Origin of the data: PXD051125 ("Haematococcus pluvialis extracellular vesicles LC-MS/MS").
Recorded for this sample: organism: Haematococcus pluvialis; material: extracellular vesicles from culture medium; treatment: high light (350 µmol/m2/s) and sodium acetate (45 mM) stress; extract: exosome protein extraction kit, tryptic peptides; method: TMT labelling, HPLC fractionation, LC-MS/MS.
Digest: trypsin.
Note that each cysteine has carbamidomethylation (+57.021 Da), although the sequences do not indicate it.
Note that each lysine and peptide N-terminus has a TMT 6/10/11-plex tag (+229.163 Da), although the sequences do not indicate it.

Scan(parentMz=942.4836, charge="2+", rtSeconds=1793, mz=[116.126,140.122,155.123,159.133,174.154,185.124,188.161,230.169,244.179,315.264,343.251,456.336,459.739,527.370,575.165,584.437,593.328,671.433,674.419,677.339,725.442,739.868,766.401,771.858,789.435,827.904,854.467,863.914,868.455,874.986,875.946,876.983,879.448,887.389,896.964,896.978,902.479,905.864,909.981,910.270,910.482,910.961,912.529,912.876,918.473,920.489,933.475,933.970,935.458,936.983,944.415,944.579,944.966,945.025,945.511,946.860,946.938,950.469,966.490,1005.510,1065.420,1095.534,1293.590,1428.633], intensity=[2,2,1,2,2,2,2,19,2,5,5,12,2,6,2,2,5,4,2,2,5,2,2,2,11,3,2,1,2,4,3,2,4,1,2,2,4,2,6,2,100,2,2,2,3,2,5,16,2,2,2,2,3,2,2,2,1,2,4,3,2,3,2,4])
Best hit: ILAM[+15.9949]DESNATCGK
Probability: 99%
Modifications: oxidation on M4; Chemical formula: C72[13C]8H136N18[15N]2O27S2; Intensity explained: 70%; Neutral mass: 1882.953 Da; Peptide ends: one end was not made by the enzyme
Annotation: 230.169 = intact tag, 315.264 = a1, 343.251 = b1, 456.336 = b2, 527.370 = b3, 593.328 = y3, 674.419 = b4, 677.339 = y4-NH3, 725.442 = b5-CH4SO, 789.435 = b5, 879.448 = y6, 910.482 = precursor-CH4SO++, 918.473 = b6, 933.475 = precursor-H2O++, 933.970 = precursor-NH3++, 966.490 = y7, 1005.510 = b7, 1095.534 = y8, 1293.590 = y10-CH4SO, 1428.633 = y11